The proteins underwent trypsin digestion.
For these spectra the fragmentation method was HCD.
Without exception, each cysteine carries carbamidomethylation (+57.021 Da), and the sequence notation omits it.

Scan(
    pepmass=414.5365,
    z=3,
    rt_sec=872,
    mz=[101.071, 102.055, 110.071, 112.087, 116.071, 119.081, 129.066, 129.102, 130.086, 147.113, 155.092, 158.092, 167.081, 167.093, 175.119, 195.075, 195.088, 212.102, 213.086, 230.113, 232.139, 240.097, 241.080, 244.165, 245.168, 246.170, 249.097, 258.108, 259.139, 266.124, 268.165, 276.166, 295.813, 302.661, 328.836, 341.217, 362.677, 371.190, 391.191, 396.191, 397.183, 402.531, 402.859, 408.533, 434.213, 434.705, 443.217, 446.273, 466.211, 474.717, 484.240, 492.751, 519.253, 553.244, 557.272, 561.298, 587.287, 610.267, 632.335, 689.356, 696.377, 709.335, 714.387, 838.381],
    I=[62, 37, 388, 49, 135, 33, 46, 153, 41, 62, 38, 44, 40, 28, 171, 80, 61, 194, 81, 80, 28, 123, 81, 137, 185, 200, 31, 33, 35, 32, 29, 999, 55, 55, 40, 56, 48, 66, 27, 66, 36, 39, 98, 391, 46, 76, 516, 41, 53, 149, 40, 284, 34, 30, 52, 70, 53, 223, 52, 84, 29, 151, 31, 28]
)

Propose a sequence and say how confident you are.
QEVGSHGRDTR
Probability: 99%

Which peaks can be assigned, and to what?
175.12 (y1 +R); 276.17 (y2 +T); 391.19 (y3 +D); 302.66 (y5^2 +GR); 371.19 (y6^2 +H); 443.22 (y8^2 +GS); 295.81 (y8^3); 492.75 (y9^2 +V); 328.84 (y9^3); 557.27 (y10^2 +E); 258.11 (b2 +QE); 158.09 (y1-NH3); 259.14 (y2-NH3); 587.29 (y5-NH3); 362.68 (y6-NH3^2); 434.21 (y8-H2O^2); 434.71 (y8-NH3^2); 484.24 (y9-NH3^2); 240.10 (b2-H2O); 241.08 (b2-NH3); 474.72 (b9-H2O^2); 101.07 (a1); 230.11 (a2); 408.53 (p-H2O^3); 167.09 (HG-CO internal); 195.09 (HG internal); 102.06 (Imm-E); 110.07 (Imm-H); 112.09 (Imm-R-NH3)